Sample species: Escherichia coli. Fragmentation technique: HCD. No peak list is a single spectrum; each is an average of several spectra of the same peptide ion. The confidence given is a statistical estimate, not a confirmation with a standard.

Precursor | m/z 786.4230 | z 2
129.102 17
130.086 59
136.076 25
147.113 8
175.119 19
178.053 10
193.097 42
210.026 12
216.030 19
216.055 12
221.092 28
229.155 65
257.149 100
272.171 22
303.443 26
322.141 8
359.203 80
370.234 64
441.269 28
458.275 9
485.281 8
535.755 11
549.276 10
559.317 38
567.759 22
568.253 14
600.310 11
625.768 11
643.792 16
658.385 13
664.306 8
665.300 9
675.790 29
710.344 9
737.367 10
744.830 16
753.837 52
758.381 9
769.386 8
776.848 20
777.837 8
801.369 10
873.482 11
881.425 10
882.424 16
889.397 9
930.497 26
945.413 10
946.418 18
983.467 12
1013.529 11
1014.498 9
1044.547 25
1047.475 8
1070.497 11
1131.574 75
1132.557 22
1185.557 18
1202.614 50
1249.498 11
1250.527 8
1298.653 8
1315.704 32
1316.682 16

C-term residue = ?
Arginine, R.

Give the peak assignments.
| m/z | ion |
|---|---|
| 130.086 | a1 |
| 175.119 | y1 |
| 229.155 | a2 |
| 257.149 | b2 |
| 272.171 | y2 |
| 359.203 | y3 |
| 370.234 | b3 |
| 441.269 | b4 |
| 458.275 | y4 |
| 559.317 | y5 |
| 658.385 | y6 |
| 769.386 | b8-NH3 |
| 873.482 | y8 |
| 930.497 | y9 |
| 1013.529 | b10 |
| 1044.547 | y10 |
| 1131.574 | y11 |
| 1202.614 | y12 |
| 1298.653 | y13-NH3 |
| 1315.704 | y13 |

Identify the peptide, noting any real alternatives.
(cm)-VVLASNGSQVTVSPR (confidence 0.99)

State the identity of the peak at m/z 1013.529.
That peak, m/z 1013.529, is b10: the first 10 residues (VVLASNGSQV), charge 1+.